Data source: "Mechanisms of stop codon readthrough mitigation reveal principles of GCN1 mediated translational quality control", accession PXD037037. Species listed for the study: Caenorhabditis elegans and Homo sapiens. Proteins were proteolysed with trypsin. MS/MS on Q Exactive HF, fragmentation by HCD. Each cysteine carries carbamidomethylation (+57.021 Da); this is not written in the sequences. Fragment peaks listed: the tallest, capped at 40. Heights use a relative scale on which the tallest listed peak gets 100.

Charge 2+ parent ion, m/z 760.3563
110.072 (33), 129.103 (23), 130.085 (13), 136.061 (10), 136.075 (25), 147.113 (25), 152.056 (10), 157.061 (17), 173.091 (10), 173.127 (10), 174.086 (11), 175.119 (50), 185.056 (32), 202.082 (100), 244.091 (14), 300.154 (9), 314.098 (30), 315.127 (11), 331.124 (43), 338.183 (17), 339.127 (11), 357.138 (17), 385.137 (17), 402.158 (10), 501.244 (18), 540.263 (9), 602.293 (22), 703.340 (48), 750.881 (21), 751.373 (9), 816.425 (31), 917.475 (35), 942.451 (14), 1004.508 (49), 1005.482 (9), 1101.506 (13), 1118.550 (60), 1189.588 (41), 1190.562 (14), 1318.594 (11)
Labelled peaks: y1 +R at 175.119, y2 +Y at 338.183, y3 +Y at 501.244, y4 +T at 602.293, y5 +T at 703.340, y6 +L at 816.425, y7 +T at 917.475, y8 +S at 1004.508, y9 +N at 1118.550, y10 +A at 1189.588, b2 +SN at 202.082, b3 +E at 331.124, b4 +A at 402.158, b2-NH3 at 185.056, b3-NH3 at 314.098, b4-NH3 at 385.137, a2 at 174.086, NE internal at 244.091, imm. Y at 136.075
Leading candidate: SNEANSTLTTYYR
Match probability: 99%
Mods: none | Formula: C64H98N18O25 | Precursor error: +2.0 ppm | Neutral mass: 1518.698 Da | Order taken from the database: S1-N2